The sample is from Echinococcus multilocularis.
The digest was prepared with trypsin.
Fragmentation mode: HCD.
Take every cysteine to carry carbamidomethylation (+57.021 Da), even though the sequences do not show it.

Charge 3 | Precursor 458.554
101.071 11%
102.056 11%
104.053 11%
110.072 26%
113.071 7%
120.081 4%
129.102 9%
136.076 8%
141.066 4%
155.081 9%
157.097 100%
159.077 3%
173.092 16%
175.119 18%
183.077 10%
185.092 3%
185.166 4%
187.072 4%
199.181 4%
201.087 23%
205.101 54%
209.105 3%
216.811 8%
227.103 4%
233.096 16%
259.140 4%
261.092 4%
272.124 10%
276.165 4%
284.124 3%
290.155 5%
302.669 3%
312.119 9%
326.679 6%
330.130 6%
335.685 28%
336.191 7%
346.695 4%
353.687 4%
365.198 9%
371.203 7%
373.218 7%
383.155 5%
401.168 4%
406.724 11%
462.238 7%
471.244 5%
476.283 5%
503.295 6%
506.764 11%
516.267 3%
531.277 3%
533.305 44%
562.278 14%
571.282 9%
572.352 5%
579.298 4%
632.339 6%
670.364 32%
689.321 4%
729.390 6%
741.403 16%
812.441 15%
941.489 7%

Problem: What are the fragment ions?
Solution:
y(1) +R	175.119
y(2) +T	276.165
y(4) +TV	476.283
y(5) +G	533.305
y(6) +H	670.364
y(6)^2	335.685
y(7) +A	741.403
y(7)^2	371.203
y(8) +A	812.441
y(8)^2	406.724
y(9) +E	941.489
y(9)^2	471.244
y(10)^2 +A	506.764
y(11)^2 +E	571.282
b(2) +TM	233.096
y(2)-NH3	259.140
y(6)-H2O^2	326.679
y(9)-H2O^2	462.238
y(11)-H2O^2	562.278
a(2)	205.101
internal GT-H2O	141.066
internal GT	159.077
internal EA-CO	173.092
internal EA-H2O	183.077
internal EA	201.087
internal AH	209.105
internal ME	261.092
internal AEA	272.124
internal EAE-H2O	312.119
internal EAE	330.130
internal EAEA	401.168
imm. E	102.056
imm. M	104.053
imm. H	110.072

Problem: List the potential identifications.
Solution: TMEAEAAHGTVTR, 99%

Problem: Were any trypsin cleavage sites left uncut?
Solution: No missed cleavages.

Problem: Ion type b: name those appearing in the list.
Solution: b2.

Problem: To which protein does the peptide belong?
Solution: Isocitrate dehydrogenase [NADP] (EmuJ_001068500, A0A068YDW6), residues 312 to 324.